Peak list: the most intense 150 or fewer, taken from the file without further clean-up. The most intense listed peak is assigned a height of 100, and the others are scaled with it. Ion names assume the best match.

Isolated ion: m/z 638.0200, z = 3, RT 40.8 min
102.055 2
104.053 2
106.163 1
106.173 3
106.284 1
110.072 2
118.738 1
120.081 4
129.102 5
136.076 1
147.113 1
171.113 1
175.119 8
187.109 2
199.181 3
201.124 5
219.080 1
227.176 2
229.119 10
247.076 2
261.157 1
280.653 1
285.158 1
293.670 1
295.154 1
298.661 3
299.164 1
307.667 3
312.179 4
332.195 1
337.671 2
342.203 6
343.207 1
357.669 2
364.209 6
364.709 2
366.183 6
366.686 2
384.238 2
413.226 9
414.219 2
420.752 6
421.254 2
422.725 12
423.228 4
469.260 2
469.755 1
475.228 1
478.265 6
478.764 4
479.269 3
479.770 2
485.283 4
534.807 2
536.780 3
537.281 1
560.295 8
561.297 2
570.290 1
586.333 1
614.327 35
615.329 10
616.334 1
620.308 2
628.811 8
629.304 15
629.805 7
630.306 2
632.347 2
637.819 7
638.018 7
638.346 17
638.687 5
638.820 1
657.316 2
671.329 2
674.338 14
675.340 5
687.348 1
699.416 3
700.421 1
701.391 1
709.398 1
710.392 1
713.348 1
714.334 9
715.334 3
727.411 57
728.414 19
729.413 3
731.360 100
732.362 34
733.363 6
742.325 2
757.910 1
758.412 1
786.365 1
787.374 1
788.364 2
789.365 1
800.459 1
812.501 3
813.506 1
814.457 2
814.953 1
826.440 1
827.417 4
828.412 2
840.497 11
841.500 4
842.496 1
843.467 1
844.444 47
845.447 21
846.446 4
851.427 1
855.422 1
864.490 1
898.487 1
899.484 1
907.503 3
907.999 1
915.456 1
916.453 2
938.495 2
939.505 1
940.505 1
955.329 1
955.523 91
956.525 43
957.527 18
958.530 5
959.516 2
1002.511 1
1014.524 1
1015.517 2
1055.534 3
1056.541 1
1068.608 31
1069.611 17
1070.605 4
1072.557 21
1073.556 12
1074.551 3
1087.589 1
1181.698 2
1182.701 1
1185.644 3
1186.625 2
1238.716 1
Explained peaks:
  731.360 y6
  955.523 b8
  727.411 b6
  844.444 y7
  956.525 precursor^2+
  614.327 b5
  732.362 y6 M+1
  1068.608 b9
  1072.557 y9
  845.447 y7 M+1
  728.414 b6 M+1
  1069.611 b9 M+1
  674.338 y5
  1073.556 y9 M+1
  422.725 y7^2+
  840.497 b7
  229.119 int. ID
  615.329 b5 M+1
  413.226 y3
  714.334 y6-NH3
  175.119 y1
  560.295 y4
  638.018 precursor^3+
  420.752 b7^2+
  342.203 int. LID
  364.209 b6^2+
  366.183 y6^2+
  733.363 y6 M+2
  478.265 b8^2+
  201.124 int. ID-CO
  675.340 y5 M+1
  846.446 y7 M+2
  841.500 b7 M+1
  827.417 y7-NH3
  120.081 immonium F
  423.228 y7^2+ M+1
  1070.605 b9 M+2
  312.179 y2
  485.283 b4
  478.764 b8^2+ M+1
  199.181 int. LI-CO
  812.501 a7
  479.269 b8^2+ M+2
  298.661 b5-H2O^2+
  1185.644 y10
  699.416 a6
  536.780 y9^2+
  307.667 b5^2+
  1055.534 y9-NH3
  729.413 b6 M+2
  1074.551 y9 M+2
  715.334 y6-NH3 M+1
  110.072 immonium H
  337.671 y5^2+
  366.686 y6^2+ M+1
  534.807 b9^2+
  421.254 b7^2+ M+1
  561.297 y4 M+1
  102.055 immonium E
  364.709 b6^2+ M+1
  1181.698 b10
  469.260 b8-H2O^2+
  357.669 y6-NH3^2+
  938.495 b8-NH3
  227.176 int. LI
  384.238 b3
  657.316 y5-NH3
  632.347 precursor-NH3^3+
  479.770 b8^2+ M+3
  713.348 y6-H2O
  469.755 b8-NH3^2+
  1182.701 b10 M+1
  299.164 b5-H2O^2+ M+1
  616.334 b5 M+2
  709.398 b6-H2O
  813.506 a7 M+1
  1238.716 b11
  171.113 int. IG
  940.505 y8-NH3
  700.421 a6 M+1
  842.496 b7 M+2
  285.158 int. IGN
  280.653 y4^2+
  295.154 y2-NH3
  343.207 int. LID M+1
  586.333 a5
  537.281 y9^2+ M+1
  1056.541 y9-NH3 M+1
  826.440 y7-H2O
  939.505 b8-NH3 M+1
Interpretation: RINTELIDIIGNFTHR [0.99]
Calculated mass: 1911.0326 Da | Precursor mass error: +2.9 ppm | Share of listed intensity explained: 83% | From protein: Methionine--tRNA ligase (metG, Q6M0E5) | Location: 370-385 | Precursor neutral mass: 1911.038 Da | Order taken from the database: R1-N3

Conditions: The study's record names Nitratidesulfovibrio vulgaris str. Hildenborough and Methanococcus maripaludis S2. Sample conditions: treatment: monoculture; material: whole cells; medium: CCMA medium, anaerobic, 37 °C; time: stationary phase. The digestion used trypsin. Instrument: Orbitrap Exploris 480; fragmentation: HCD.